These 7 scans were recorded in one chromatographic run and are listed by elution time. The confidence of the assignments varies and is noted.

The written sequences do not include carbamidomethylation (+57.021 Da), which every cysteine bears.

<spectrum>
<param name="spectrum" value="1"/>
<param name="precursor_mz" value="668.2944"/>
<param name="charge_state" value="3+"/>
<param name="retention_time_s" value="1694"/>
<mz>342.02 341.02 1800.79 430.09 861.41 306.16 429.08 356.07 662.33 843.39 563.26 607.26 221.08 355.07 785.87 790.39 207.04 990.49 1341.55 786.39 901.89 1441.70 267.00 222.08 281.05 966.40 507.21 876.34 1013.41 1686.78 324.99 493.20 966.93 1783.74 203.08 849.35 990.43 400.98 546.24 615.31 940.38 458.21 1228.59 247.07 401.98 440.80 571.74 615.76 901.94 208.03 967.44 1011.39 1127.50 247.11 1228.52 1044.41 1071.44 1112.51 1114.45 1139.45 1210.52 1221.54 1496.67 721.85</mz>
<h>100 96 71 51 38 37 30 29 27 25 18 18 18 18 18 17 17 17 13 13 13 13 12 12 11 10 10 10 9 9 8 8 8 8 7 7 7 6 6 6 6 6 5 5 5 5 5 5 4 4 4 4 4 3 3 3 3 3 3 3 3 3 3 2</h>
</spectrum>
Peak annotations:
306.16  y2
563.26  y4
662.33  y5
790.39  y6
861.41  y7
1228.59  y10
1441.70  y12
785.87  y13^2
843.39  y14^2
1800.79  y15
966.40  y16^2
203.08  b2
876.34  b8
1013.41  b9
507.21  b9^2
571.74  b10^2
607.26  b11^2
1341.55  b12
849.35  b15^2
546.24  y4-NH3
1783.74  y15-NH3
Best hit: AMDDEGRTHEAQVQEMR
Confidence in the match: almost certain, 99%
Modifications: none; Matched intensity: 40%; Cleavages seen: 13 of 16; Observed mass: 2001.861 Da

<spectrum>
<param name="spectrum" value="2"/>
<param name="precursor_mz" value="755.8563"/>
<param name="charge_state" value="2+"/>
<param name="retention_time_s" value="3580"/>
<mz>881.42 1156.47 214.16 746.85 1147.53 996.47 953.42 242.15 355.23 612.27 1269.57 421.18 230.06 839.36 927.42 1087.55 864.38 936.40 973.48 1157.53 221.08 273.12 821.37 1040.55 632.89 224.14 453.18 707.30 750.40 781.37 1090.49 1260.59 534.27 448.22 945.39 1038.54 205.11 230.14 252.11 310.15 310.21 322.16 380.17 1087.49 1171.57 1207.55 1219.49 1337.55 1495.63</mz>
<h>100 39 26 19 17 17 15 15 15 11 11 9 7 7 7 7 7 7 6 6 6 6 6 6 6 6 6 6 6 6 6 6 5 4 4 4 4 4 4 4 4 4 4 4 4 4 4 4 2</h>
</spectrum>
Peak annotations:
421.18  y3
534.27  y4
881.42  y7
1156.47  y9
1269.57  y10
242.15  b2
355.23  b3
273.12  y2-NH3
864.38  y7-NH3
224.14  b2-H2O
214.16  a2
746.85  p-H2O^2
707.30  PSYLMD internal
Best hit: QLICDPSYLMDR
Confidence in the match: about even, 45%
Could also be: QLICDPSYIMDR (about even, 45%)
Mass alone cannot separate the I and L versions.
Observed mass: 1509.698 Da

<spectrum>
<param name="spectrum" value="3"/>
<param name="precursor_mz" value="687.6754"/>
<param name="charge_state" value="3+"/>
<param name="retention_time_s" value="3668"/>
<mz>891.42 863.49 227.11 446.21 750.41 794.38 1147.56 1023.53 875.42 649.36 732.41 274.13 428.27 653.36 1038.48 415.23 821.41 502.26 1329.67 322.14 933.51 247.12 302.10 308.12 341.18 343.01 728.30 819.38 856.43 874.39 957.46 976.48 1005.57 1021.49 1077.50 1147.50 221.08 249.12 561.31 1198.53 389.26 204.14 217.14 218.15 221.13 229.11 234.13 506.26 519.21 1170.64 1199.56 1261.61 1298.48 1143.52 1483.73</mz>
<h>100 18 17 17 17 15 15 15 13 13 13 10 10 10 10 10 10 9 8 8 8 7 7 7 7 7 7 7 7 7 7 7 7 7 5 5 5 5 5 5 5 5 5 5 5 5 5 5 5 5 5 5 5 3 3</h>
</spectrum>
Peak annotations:
415.23  y4
502.26  y5
794.38  y7
891.42  y8
446.21  y8^2
1038.48  y9
1198.53  y10
649.36  b6
750.41  b7
863.49  b8
1023.53  b9
341.18  y3-NH3
874.39  y8-NH3
732.41  b7-H2O
308.12  YSG internal
Best hit: ITHSPLTICFPEYSGPNK
Confidence in the match: highly likely, 90%
Modifications: only the fixed ones; Matched intensity: 49%; Cleavages seen: 8 of 17; Observed mass: 2060.004 Da

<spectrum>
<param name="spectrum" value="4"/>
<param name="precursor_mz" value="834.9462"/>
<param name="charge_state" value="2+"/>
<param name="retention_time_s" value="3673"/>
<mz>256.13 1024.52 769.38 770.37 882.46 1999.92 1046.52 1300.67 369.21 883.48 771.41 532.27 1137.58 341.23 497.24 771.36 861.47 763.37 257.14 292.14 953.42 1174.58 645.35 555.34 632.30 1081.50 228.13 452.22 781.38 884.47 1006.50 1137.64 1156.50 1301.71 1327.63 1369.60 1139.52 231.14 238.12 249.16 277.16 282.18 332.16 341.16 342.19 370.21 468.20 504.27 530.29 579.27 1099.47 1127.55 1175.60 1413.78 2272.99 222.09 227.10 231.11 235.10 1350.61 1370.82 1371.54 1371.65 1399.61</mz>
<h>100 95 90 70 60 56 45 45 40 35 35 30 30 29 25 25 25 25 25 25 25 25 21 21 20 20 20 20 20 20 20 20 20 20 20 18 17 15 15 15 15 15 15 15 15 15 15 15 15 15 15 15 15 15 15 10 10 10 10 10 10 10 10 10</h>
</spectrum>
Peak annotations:
861.47  y9
1024.52  y10
1300.67  y12
1413.78  y13
256.13  b3
369.21  b4
532.27  b5
645.35  b6
238.12  b3-H2O
228.13  a3
282.18  PAL internal
Best hit: SPALYIYTSGTTGLPK
Confidence in the match: highly likely, 90%
Modifications: none; Matched intensity: 26%; Cleavages seen: 5 of 15; Observed mass: 1667.878 Da

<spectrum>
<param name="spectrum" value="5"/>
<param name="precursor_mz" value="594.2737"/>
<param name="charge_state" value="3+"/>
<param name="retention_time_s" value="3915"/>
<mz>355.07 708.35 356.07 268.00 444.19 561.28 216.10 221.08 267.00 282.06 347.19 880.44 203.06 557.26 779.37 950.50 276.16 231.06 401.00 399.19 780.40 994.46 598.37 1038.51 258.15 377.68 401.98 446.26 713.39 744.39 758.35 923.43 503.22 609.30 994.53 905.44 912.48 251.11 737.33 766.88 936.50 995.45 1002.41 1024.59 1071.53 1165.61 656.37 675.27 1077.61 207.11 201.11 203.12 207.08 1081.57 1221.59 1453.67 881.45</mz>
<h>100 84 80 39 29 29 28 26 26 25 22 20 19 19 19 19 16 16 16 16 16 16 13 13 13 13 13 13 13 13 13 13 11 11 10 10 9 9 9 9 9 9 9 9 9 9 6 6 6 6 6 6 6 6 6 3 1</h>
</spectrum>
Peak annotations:
347.19  y3
446.26  y4
561.28  y5
708.35  y6
779.37  y7
880.44  y8
994.46  y9
1221.59  y11
1453.67  y13
231.06  b2
1002.41  b9
258.15  y2-H2O
766.88  y14-H2O^2
203.06  a2
Best hit: DDPMTNLNTAFDVAEK
Confidence in the match: almost certain, 99%
Modifications: none; Matched intensity: 28%; Cleavages seen: 10 of 15; Observed mass: 1779.799 Da

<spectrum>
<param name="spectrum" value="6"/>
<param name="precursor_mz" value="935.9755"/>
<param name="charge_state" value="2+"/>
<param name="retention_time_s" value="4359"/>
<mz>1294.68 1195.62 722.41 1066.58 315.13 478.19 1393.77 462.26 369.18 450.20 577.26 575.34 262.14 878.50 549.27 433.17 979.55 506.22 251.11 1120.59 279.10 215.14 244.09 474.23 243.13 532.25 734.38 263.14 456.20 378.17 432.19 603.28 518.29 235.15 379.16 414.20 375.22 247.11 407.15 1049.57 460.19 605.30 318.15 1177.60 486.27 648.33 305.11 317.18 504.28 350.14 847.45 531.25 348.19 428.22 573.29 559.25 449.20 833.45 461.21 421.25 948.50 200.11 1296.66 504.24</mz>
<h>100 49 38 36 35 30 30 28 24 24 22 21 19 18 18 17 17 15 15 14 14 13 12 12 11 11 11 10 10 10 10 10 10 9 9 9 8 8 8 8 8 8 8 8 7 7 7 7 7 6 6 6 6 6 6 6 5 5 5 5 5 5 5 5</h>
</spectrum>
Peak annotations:
262.14  y2
375.22  y3
462.26  y4
575.34  y5
722.41  y6
878.50  y8
979.55  y9
1066.58  y10
1195.62  y11
1294.68  y12
1393.77  y13
315.13  b4
478.19  b5
577.26  b6
1049.57  y10-NH3
1177.60  y11-H2O
559.25  b6-H2O
450.20  a5
244.09  GAD internal
279.10  DY internal
Best hit: AGADYVVESTGVFLSIDK
Confidence in the match: almost certain, 99%
Modifications: none; Matched intensity: 57%; Cleavages seen: 12 of 17; Observed mass: 1869.936 Da

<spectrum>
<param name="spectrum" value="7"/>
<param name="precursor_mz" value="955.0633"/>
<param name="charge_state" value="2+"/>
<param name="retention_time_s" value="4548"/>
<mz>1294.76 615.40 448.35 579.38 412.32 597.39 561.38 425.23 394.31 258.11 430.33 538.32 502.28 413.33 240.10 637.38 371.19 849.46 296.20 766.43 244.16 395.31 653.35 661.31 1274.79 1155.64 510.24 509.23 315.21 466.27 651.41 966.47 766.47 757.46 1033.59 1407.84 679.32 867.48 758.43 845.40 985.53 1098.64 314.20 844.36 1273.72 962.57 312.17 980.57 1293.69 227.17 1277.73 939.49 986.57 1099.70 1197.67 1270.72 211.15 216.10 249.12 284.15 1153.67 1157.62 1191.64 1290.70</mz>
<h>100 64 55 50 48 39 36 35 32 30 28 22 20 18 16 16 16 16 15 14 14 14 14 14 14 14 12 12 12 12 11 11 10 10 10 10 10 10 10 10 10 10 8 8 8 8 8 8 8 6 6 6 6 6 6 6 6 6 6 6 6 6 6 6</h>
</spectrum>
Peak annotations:
244.16  y2
315.21  y3
757.46  y7
1098.64  y10
1294.76  y12
1407.84  y13
314.20  b3
502.28  b5
1277.73  y12-NH3
296.20  b3-H2O
Best hit: LISTSLPVIDLLDTIAPK
Confidence in the match: highly likely, 90%
Modifications: none; Matched intensity: 19%; Cleavages seen: 7 of 17; Observed mass: 1908.112 Da

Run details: The biological material was derived from Oncorhynchus mykiss. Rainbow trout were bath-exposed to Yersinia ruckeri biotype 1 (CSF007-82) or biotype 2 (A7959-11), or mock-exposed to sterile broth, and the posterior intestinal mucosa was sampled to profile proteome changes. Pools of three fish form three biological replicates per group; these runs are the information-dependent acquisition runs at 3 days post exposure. The sample: material: posterior intestinal mucosa; treatment: mock exposure (sterile tryptic soya broth); time: 3 days post exposure; extract: FASP tryptic digest. Enzyme: trypsin. The measurements were made on TripleTOF 5600.